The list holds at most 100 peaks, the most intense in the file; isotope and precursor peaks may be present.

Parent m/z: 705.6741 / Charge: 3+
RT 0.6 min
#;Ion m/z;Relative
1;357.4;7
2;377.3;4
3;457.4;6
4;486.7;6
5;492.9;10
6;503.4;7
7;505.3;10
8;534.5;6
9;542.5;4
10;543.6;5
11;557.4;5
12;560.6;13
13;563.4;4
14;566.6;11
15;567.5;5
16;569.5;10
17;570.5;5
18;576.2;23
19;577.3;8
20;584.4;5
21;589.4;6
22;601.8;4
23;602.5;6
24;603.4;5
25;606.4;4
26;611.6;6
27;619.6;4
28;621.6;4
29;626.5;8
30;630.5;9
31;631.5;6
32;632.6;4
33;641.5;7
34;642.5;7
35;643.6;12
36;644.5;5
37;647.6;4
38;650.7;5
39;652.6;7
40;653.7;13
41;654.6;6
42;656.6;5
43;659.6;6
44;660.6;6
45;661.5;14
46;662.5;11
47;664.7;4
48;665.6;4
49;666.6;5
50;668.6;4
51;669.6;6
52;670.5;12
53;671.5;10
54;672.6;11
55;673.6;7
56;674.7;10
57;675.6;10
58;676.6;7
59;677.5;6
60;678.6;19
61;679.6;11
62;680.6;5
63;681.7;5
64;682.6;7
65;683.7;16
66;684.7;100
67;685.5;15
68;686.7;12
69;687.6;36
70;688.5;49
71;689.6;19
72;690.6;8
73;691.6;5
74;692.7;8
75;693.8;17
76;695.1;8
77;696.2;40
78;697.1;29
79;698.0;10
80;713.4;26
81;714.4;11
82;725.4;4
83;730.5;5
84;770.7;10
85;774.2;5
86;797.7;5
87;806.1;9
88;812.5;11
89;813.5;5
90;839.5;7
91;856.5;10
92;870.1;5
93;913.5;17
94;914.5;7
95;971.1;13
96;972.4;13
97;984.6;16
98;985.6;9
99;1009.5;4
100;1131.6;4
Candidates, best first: {"RIEAVTGEGAM(ox)ATVHAQSDR": "99%"}
Modified residues: oxidation on M11
Chemical formula: C85H143N29O32S
Monoisotopic mass: 2114.0175 Da
Precursor mass error: -8.0 ppm
Explained intensity: 24%
Observed mass: 2114.000 Da
Stretches of unproven order: R1-V5, G7-E8, G9-T13, S18-R20
Interpreted peaks:
377.3 → y3
492.9 → b10²⁺ or y9²⁺
505.3 → y4
566.6 → y10²⁺ or b11²⁺
569.5 → b5
570.5 → b5+i
576.2 → y5
577.3 → y5+i
630.5 → y12²⁺
643.6 → b13-H2O²⁺
670.5 → b6
713.4 → y6
714.4 → y6+i
770.7 → b15²⁺
806.1 → b16²⁺
812.5 → y7
813.5 → y7+i
839.5 → b8-NH3
856.5 → b8
913.5 → y8 or b9
971.1 → b19²⁺ or y19-H2O²⁺
984.6 → b10 or y9

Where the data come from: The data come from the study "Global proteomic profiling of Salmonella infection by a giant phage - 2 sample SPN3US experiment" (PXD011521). The protease used was trypsin. Spectrometer: LTQ Orbitrap Velos. Low-resolution MS/MS; allow 0.5 m/z on fragment masses.